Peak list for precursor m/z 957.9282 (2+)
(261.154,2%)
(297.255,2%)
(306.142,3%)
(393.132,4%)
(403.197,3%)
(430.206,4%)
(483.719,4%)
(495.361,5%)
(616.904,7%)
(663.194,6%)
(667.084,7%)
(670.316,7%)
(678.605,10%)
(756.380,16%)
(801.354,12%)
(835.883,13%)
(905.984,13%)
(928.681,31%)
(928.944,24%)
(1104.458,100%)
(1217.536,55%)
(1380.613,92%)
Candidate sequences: {"GINSYYLTSDGSTMSYR": 0.90}
Mods: none
Calculated mass: 1913.8465 Da
Explained intensity: 62%
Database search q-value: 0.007
Residues whose order the peaks leave open: G1-Y5, T8-D10, G11-R17
Fragment assignments:
(261.154,2%) unassigned
(297.255,2%) unassigned
(306.142,3%) unassigned
(393.132,4%) unassigned
(403.197,3%) unassigned
(430.206,4%) unassigned
(483.719,4%) unassigned
(495.361,5%) unassigned
(616.904,7%) unassigned
(663.194,6%) unassigned
(667.084,7%) unassigned
(670.316,7%) unassigned
(678.605,10%) unassigned
(756.380,16%) unassigned
(801.354,12%) y7
(835.883,13%) unassigned
(905.984,13%) unassigned
(928.681,31%) unassigned
(928.944,24%) unassigned
(1104.458,100%) y10
(1217.536,55%) y11
(1380.613,92%) y12

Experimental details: Digestion enzyme: trypsin. These spectra were measured on Q Exactive.